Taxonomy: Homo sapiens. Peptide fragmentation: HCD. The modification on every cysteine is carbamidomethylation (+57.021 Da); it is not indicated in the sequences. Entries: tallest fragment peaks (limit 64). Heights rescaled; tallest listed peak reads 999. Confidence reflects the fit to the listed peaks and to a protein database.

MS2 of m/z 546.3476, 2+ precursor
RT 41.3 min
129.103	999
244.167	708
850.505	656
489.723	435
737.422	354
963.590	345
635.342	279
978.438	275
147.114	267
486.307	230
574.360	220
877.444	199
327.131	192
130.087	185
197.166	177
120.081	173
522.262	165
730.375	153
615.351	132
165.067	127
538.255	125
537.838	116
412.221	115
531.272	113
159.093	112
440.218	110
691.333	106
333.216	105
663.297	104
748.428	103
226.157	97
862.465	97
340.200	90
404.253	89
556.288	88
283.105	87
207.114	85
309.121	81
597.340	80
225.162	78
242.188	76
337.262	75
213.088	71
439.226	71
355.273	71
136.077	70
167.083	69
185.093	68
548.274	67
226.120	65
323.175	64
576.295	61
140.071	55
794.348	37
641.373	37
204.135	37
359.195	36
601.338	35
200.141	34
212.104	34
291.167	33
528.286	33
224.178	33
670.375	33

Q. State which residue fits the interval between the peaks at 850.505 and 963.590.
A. The gap amounts to 113.085; the matching residue is leucine or isoleucine (L/I) at residue mass 113.084.

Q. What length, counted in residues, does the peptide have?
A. Its length is 10 residues.

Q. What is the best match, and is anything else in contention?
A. KLLYGLASVK
Reliability: 99%

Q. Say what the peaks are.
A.
| m/z | ion |
|---|---|
| 129.10 | y1-H2O |
| 850.51 | y8 |
| 737.42 | y7 |
| 963.59 | y9 |
| 147.11 | y1 |
| 574.36 | y6 |
| 130.09 | y1-NH3 |
| 537.84 | precursor-NH3++ |
| 333.22 | y3 |
| 404.25 | y4 |
| 225.16 | b2-NH3 |
| 242.19 | b2 |
| 337.26 | b3-H2O |
| 355.27 | b3 |
| 136.08 | immonium Y |
| 224.18 | b2-H2O |